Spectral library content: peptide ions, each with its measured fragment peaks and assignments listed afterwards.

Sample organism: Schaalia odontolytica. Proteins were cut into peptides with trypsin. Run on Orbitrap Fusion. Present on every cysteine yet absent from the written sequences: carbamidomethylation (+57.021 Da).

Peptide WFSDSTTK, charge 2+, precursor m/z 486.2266
120.081,10 (Imm-F)
129.102,10 (y1-H2O)
130.065,9
130.086,4 (y1-NH3)
132.081,8
136.075,3
143.118,5
145.097,7
147.113,8 (y1)
157.133,4
159.092,39 (Imm-W)
160.076,3
166.086,5
170.060,37
171.112,4
173.092,4
175.119,4
185.128,3
187.087,4
187.144,2
201.123,4
212.102,3
226.119,2
229.118,4
230.150,3 (y2-H2O)
234.127,14
237.122,6
240.097,3
242.150,5
244.112,5
248.160,13 (y2)
261.138,8
289.133,34
306.160,20 (a2)
317.128,9
327.240,2
333.188,8
349.207,7 (y3)
350.135,2 (internal-FSD)
358.155,3
358.208,2
372.704,8
373.134,3
374.214,2
386.152,4
403.170,2
404.160,2
418.226,2 (y4-H2O)
434.239,2
436.239,24 (y4)
456.173,3
474.184,5
488.286,3
492.199,2
502.274,4
509.752,2
519.188,2
520.202,2
545.267,14
551.266,18 (y5)
559.344,3
585.300,3
601.367,4
602.277,3
603.253,2
620.288,8 (y6-H2O)
621.262,3
631.315,6
638.299,99 (y6)
643.306,2
647.352,6
648.288,2
656.332,7
673.364,2
702.351,12
714.350,5
724.325,4
730.419,3
736.372,3
740.347,6
744.404,17
749.345,4
754.462,2
755.413,2
767.356,11 (y7-H2O)
785.367,100 (y7)
787.405,3
788.452,7
801.440,21
807.386,3
817.408,3
823.349,5
825.362,4
839.354,4
859.479,7
917.448,3
926.429,10
936.409,8
952.454,4
954.419,15
Probability correct: 0.99

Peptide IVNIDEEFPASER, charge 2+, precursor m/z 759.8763
175.119,2 (y1)
185.165,14 (a2)
200.139,10 (internal-NI-CO)
213.159,10 (b2)
214.118,3 (internal-VN)
228.134,4 (internal-NI)
327.202,21 (b3)
343.160,3 (internal-NID)
374.120,1 (internal-DEE)
391.193,1 (y3)
412.291,3 (a4)
440.286,1 (b4)
462.227,1 (y4)
472.202,1 (internal-NIDE)
542.253,2 (y5-NH3)
555.314,1 (b5)
559.283,29 (y5)
601.243,2
706.351,25 (y6)
817.378,2 (y7-H2O)
835.394,21 (y7)
946.423,4 (y8-H2O)
964.436,31 (y8)
1021.509,1
1061.448,5 (y9-H2O)
1079.462,100 (y9)
1089.447,1
1192.546,27 (y10)
1202.517,2
1217.631,1
1251.632,1
1253.648,2
1289.562,4 (y11-NH3)
1290.543,2
1306.589,49 (y11)
1317.557,1
1405.651,4 (y12)
1416.628,3
1417.656,1
Probability correct: 0.99